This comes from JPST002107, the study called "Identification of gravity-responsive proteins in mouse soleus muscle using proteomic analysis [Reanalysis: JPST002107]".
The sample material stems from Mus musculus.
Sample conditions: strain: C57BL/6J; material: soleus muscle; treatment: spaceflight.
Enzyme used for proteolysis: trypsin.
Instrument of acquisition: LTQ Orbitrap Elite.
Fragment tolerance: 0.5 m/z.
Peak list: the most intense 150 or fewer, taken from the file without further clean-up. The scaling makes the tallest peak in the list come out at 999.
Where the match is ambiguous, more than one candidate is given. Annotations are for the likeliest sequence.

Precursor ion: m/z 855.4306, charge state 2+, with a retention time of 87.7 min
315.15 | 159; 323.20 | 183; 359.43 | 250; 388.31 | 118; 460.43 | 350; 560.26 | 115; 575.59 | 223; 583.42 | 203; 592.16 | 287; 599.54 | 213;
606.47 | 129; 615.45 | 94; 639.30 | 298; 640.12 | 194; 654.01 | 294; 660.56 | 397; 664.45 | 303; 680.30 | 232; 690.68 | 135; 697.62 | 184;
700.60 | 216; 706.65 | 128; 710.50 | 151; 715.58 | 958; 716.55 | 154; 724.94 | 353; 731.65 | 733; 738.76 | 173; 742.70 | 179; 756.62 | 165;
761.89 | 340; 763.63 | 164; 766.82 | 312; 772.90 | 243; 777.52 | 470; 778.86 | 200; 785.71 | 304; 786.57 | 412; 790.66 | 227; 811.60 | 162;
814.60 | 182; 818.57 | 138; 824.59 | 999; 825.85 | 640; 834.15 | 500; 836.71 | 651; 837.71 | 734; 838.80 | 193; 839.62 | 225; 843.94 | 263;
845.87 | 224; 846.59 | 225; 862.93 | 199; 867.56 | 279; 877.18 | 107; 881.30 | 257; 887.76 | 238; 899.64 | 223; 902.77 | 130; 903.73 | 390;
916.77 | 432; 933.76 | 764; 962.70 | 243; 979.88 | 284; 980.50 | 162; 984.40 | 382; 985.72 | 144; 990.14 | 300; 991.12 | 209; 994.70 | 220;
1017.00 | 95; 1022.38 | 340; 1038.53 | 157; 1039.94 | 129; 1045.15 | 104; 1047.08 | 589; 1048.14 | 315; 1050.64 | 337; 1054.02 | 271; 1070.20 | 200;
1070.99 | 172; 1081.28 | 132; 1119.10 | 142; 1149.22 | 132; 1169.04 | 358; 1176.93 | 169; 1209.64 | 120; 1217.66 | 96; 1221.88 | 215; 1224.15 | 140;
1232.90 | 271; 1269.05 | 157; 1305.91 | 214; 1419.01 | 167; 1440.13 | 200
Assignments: 359.43: y3, 460.43: y4, 660.56: y6, 731.65: y7, 933.76: y9, 1419.01: y13, 664.45: b5, 777.52: b6, 1050.64: b9, 388.31: b3-H2O, 846.59: precursor-H2O^2
Likeliest peptide: (cam)-FSNEEIAMATVTALR, probability 45%; alternatively FSNEE(cam)IAMATVTALR, probability 15%; alternatively FSNE(cam)EIAMATVTALR, probability 10%
The doubt is over which residue is modified.
Neutral mass: 1708.847 Da